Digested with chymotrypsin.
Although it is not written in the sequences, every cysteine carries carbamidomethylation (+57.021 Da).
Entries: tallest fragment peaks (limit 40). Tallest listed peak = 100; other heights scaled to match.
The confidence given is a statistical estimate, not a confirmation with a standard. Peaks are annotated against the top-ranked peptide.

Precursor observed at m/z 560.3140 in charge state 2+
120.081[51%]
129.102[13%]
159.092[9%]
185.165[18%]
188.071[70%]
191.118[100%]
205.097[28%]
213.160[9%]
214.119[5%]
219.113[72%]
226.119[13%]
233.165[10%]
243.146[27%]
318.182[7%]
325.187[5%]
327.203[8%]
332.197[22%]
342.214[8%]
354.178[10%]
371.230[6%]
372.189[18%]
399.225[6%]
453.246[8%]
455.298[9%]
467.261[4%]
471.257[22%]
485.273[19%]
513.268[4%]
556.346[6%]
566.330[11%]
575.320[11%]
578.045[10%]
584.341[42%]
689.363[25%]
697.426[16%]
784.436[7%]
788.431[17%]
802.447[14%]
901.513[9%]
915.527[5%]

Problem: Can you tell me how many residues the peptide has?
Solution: Residues: 9.

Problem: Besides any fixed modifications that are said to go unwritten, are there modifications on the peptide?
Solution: No, nothing to report.

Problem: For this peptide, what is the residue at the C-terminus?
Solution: It is tryptophan (W).

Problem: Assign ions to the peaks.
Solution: 120.081 [imm. F], 159.092 [imm. W], 185.165 [LV-CO internal], 191.118 [a2], 205.097 [y1], 213.160 [LV internal], 214.119 [VN internal], 219.113 [b2], 243.146 [NK internal], 318.182 [y2], 327.203 [LVN internal], 332.197 [b3], 342.214 [VNK internal], 354.178 [NKE-H2O internal], 371.230 [KEL internal], 372.189 [NKE internal], 455.298 [LVNK internal], 471.257 [VNKE internal], 485.273 [NKEL internal], 575.320 [y4], 689.363 [y5], 784.436 [b7-H2O], 788.431 [y6], 802.447 [b7], 901.513 [y7], 915.527 [b8]

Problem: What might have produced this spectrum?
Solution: AFLVNKELW (0.99)

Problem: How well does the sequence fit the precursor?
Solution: The calculated m/z comes out at 560.3135, for an error of +0.9 ppm.

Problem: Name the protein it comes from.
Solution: ATP synthase F(0) complex subunit B1, mitochondrial (asb-1, Q20053), residues 136 to 144; the same sequence is also encoded elsewhere (other genes: 1).